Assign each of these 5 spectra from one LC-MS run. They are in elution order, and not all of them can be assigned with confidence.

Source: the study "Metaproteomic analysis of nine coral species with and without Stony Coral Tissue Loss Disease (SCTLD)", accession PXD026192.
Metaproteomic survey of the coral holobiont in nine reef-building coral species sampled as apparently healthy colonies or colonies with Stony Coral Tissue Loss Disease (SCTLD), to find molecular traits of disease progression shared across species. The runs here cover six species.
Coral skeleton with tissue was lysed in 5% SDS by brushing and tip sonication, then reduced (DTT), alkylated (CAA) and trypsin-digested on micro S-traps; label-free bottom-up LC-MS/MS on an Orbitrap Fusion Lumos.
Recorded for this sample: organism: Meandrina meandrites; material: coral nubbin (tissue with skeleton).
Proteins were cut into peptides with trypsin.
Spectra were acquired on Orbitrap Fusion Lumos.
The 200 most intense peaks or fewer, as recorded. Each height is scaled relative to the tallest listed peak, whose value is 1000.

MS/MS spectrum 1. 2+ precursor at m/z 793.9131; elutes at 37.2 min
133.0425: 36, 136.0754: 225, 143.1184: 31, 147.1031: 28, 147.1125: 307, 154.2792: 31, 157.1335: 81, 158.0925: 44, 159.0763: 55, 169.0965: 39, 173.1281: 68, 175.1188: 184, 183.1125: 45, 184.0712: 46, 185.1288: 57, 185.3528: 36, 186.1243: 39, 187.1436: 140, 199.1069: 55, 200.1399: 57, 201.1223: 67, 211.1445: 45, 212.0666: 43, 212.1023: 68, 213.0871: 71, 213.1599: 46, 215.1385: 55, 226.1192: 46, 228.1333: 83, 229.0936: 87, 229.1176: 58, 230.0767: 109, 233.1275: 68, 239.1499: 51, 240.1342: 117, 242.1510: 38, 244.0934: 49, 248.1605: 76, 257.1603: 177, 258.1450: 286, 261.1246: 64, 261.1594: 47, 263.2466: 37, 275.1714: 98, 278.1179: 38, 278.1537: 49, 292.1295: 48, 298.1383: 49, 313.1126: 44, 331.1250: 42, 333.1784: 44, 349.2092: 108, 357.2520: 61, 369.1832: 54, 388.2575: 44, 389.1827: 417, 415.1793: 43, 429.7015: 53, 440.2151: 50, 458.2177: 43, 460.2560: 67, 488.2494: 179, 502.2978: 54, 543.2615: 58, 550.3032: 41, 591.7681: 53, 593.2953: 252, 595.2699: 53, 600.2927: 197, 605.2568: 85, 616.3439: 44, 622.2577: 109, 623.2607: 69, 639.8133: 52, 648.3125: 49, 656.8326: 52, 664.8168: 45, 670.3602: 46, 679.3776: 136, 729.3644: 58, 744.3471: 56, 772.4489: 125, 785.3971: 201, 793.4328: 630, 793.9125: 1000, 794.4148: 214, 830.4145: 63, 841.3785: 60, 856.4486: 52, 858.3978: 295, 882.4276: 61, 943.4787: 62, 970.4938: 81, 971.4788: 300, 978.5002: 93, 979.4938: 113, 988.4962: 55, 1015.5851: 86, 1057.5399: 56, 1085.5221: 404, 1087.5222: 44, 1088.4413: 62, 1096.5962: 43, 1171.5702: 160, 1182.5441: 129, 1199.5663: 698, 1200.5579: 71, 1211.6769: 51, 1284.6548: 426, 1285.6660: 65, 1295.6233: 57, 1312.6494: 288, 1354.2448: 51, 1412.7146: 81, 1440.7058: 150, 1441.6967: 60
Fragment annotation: none
Putative peptide: not identified

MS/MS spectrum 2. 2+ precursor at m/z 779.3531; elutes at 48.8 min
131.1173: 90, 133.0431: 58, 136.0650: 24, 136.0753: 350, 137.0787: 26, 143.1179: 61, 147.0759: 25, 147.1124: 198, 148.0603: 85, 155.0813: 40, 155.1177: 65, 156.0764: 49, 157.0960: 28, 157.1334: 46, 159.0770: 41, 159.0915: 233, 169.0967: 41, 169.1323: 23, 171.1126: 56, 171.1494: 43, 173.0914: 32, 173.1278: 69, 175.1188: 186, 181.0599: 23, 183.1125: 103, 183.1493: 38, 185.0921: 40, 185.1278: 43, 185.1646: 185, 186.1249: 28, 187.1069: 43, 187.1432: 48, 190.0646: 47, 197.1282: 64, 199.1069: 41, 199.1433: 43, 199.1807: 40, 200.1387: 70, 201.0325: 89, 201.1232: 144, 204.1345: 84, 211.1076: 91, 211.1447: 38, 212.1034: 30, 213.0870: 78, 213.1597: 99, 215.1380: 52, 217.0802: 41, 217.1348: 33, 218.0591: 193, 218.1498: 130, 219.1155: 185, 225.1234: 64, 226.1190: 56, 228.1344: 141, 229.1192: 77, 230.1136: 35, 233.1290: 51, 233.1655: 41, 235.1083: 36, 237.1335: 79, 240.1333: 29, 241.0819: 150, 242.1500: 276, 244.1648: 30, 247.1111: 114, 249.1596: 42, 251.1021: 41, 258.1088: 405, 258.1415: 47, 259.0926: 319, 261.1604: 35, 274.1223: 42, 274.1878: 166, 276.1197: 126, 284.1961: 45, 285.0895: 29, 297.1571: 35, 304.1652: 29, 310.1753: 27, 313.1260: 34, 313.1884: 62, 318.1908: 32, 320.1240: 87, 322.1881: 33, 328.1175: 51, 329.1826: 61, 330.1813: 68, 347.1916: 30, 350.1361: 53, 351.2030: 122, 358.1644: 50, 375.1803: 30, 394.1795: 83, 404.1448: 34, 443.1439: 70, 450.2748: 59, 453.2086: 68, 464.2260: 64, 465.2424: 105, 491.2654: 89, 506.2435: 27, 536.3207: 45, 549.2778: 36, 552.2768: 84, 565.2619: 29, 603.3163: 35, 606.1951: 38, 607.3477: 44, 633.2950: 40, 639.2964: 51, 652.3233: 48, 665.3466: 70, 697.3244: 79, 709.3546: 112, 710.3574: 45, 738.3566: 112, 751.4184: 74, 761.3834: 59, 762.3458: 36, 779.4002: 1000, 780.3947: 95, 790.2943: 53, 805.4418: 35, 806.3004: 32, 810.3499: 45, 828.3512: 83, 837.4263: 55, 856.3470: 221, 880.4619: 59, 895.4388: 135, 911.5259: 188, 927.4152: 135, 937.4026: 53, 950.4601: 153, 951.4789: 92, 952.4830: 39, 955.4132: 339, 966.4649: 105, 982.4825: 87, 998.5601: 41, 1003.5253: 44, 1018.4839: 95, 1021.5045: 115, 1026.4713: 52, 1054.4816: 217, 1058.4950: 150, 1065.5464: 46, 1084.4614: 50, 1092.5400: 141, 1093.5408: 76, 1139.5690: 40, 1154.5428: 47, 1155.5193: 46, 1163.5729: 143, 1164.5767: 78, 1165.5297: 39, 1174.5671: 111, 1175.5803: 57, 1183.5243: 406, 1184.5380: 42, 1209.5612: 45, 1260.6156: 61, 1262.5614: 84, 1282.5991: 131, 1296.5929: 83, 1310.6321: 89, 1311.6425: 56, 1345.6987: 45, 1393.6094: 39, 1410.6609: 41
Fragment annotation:
133.0431,Imm-C(cam)
148.0603,y1
159.0915,Imm-W
190.0646,a2
218.0591,b2
258.1088,y2-H2O
259.0926,y2-NH3
276.1197,y2
358.1644,y3-NH3
404.1448,b3
453.2086,int. DSIH
606.1951,b5
697.3244,b12-NH3 2+
828.3512,a7
856.3470,b7
927.4152,a8
937.4026,b8-H2O
955.4132,b8
1054.4816,b9
1165.5297,b10-H2O
1183.5243,b10
1184.5380,b10 13C
1282.5991,b11
1393.6094,b12-NH3
1410.6609,b12
Putative peptide: GC(cam)WDSIHVVEVQE
Confidence in the match: confident
Other possibilities: none in contention

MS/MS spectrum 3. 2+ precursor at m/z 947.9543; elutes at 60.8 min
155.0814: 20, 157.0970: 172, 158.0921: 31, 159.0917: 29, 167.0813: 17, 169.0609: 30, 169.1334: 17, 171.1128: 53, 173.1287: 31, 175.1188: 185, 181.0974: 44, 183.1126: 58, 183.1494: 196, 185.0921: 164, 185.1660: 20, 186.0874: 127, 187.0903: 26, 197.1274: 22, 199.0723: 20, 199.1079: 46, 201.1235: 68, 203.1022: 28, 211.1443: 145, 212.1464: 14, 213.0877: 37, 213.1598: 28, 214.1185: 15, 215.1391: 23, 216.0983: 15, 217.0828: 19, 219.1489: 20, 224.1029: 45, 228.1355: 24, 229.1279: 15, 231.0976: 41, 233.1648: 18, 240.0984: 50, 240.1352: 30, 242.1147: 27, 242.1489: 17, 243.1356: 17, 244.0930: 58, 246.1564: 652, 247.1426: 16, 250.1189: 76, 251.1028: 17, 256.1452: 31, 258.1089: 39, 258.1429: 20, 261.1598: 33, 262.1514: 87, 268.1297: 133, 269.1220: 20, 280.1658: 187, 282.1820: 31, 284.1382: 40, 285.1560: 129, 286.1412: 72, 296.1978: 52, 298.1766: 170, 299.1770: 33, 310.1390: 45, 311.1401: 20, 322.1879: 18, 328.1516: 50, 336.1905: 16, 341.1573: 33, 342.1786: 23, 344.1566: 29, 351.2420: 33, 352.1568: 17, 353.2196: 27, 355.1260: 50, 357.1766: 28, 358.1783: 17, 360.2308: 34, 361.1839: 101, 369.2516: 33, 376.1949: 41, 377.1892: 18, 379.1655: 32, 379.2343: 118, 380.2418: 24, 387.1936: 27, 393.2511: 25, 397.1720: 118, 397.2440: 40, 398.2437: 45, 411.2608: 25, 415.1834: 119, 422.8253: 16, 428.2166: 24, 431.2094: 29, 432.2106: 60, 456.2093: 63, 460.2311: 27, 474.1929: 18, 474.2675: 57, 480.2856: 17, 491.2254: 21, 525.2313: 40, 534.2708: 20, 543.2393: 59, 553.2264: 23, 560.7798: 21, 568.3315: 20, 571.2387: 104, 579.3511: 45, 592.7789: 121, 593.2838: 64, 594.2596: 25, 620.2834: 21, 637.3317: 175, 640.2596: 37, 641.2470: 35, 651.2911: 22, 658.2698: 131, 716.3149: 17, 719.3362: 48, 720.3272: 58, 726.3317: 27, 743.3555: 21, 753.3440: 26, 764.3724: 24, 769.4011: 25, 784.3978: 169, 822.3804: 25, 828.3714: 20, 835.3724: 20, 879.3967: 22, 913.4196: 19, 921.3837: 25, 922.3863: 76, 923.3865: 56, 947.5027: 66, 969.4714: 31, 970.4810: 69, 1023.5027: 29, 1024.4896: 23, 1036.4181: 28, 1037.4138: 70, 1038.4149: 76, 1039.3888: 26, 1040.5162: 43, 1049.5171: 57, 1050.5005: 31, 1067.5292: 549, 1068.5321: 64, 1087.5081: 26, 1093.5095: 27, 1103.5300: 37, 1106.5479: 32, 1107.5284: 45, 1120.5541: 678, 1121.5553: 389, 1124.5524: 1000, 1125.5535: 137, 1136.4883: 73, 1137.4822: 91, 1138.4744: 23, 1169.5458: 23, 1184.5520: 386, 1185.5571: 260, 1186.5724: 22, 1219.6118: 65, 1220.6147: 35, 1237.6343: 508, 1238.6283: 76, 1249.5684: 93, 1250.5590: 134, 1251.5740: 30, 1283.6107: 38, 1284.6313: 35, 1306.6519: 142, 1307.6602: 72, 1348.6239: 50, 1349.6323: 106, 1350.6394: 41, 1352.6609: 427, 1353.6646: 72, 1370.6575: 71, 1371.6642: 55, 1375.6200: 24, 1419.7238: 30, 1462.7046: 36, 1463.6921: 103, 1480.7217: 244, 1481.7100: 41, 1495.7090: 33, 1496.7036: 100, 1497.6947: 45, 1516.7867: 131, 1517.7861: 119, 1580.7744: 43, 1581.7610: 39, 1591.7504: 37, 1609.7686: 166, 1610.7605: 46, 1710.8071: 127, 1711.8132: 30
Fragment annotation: none
Putative peptide: not identified

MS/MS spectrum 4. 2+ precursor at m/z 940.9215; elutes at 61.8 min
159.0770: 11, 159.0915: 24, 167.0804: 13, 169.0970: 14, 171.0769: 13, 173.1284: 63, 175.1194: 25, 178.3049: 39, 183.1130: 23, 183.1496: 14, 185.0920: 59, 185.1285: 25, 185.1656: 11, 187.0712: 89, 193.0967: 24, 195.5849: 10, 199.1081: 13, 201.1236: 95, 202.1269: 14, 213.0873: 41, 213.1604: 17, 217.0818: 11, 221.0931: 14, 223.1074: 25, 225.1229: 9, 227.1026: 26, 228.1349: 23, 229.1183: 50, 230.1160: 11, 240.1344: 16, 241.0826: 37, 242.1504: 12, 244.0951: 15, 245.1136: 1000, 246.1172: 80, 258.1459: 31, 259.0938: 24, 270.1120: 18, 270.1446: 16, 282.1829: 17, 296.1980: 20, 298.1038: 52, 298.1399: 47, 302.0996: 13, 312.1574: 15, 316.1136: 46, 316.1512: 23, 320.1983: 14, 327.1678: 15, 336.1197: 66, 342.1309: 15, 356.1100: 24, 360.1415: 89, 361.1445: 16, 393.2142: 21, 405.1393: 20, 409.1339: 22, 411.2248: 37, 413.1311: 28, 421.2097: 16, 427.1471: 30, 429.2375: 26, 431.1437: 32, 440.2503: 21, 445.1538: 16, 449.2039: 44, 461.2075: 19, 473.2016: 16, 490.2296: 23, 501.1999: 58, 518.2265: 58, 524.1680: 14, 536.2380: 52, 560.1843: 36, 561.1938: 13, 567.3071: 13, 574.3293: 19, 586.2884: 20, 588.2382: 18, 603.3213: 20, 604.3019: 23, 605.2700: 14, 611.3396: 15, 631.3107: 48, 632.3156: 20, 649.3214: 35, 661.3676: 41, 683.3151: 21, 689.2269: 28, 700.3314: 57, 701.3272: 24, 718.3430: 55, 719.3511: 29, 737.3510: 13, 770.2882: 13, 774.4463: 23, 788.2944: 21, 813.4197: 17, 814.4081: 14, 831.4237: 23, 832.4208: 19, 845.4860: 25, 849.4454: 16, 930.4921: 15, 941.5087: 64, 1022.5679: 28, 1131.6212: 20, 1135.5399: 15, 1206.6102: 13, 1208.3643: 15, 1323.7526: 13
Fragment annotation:
159.0770,int. EG-CO
173.1284,a2
183.1130,b2-H2O
185.0920,int. DP-CO
185.1656,int. IV-CO
187.0712,int. EG
193.0967,int. GY-CO
201.1236,b2
202.1269,b2 13C
213.0873,int. DP
213.1604,int. IV
221.0931,int. GY
227.1026,y2-H2O
229.1183,int. DL
240.1344,b3-H2O
241.0826,int. EE-H2O
245.1136,y2
246.1172,y2 13C
258.1459,b3
259.0938,int. EE
298.1038,int. EEG-H2O
298.1399,int. DLS-H2O
316.1136,int. EEG
316.1512,int. DLS
336.1197,int. GYD
342.1309,y3-H2O
360.1415,y3
361.1445,y3 13C
393.2142,a4
421.2097,b4
429.2375,int. DLSI
431.1437,int. GEED
449.2039,int. LGYD
518.2265,b5-H2O
536.2380,b5
631.3107,b6-H2O
632.3156,b6-H2O 13C
649.3214,b6
718.3430,b7-H2O
719.3511,b7-H2O 13C
831.4237,b8-H2O
832.4208,b8-H2O 13C
849.4454,b8
930.4921,b9-H2O
Putative peptide: SLGYDLSIVEEGEEDPE
Confidence in the match: confident
Other possibilities: none in contention

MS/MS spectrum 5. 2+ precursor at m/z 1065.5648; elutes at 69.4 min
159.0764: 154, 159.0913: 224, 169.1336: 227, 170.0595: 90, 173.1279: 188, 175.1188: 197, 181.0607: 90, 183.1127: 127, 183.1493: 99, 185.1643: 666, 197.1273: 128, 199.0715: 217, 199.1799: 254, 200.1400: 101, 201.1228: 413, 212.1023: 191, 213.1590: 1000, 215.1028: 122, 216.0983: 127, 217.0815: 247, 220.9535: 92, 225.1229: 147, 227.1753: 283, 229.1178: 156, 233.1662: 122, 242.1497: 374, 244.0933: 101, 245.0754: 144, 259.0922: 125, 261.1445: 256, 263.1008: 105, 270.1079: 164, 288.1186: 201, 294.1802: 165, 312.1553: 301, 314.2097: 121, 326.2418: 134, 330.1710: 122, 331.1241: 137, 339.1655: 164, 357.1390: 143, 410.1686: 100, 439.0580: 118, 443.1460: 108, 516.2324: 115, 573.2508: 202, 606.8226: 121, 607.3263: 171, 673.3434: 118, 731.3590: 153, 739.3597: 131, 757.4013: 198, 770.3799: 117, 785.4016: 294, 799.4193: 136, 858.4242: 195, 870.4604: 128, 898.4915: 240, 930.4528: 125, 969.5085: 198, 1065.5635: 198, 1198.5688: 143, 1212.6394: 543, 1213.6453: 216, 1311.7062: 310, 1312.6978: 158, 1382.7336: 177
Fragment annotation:
185.1643,a2
213.1590,b2
261.1445,y2
270.1079,int. SAE-H2O
288.1186,int. SAE
326.2418,b3
331.1241,int. QSD
606.8226,b11 2+
607.3263,b11 2+ 13C
757.4013,a7
785.4016,b7
898.4915,b8
969.5085,b9
1212.6394,b11
1213.6453,b11 13C
1311.7062,b12
1382.7336,b13
Putative peptide: VLIQSDELAKDVASAESLLE
Confidence in the match: fairly confident
Other possibilities: none in contention